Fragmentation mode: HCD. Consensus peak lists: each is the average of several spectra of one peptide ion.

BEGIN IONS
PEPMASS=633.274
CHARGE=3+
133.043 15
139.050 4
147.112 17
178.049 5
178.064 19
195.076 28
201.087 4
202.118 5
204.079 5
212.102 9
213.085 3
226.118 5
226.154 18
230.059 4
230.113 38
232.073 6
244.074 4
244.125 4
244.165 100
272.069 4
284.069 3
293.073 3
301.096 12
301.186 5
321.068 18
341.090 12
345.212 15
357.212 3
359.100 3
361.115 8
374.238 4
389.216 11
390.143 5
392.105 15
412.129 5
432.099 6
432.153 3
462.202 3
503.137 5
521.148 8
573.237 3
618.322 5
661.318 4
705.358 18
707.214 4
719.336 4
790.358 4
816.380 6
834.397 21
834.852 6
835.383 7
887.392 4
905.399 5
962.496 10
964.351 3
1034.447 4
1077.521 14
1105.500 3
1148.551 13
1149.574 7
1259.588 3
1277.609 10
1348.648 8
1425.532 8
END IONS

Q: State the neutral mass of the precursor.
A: A neutral mass of 1896.800 Da follows from (m/z − 1.00728) × 3.

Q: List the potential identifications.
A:
1) TQC(+57.02)C(+57.02)AEADKESC(+57.02)LTPK - 99%

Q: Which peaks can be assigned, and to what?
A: 147.112 [y1+] | 244.165 [y2+] | 345.212 [y3+] | 618.322 [y5+] | 705.358 [y6+] | 834.397 [y7+] | 962.496 [y8+] | 1077.521 [y9+] | 1148.551 [y10+] | 1277.609 [y11+] | 1348.648 [y12+] | 834.852 [y14++] | 230.113 [b2+] | 390.143 [b3+] | 226.154 [y2-H2O+] | 1259.588 [y11-H2O+] | 212.102 [b2-H2O+] | 213.085 [b2-NH3+] | 202.118 [a2+] | 201.087 [int AE] | 204.079 [int C(+57.02)A-CO] | 232.073 [int C(+57.02)A] | 244.125 [int DK] | 293.073 [int C(+57.02)C(+57.02)-CO] | 321.068 [int C(+57.02)C(+57.02)] | 361.115 [int C(+57.02)AE] | 392.105 [int C(+57.02)C(+57.02)A] | 432.153 [int C(+57.02)AEA] | 462.202 [int SC(+57.02)LT] | 521.148 [int C(+57.02)C(+57.02)AE] | 133.043 [immonium C(cam)]

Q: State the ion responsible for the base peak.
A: The peak at m/z 244.165 is the ion y2+, which here means the last 2 residues (PK), charge 1+.

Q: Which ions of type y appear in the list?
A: y1, y2, y3, y5, y6, y7, y8, y9, y10, y11, y12 and y14.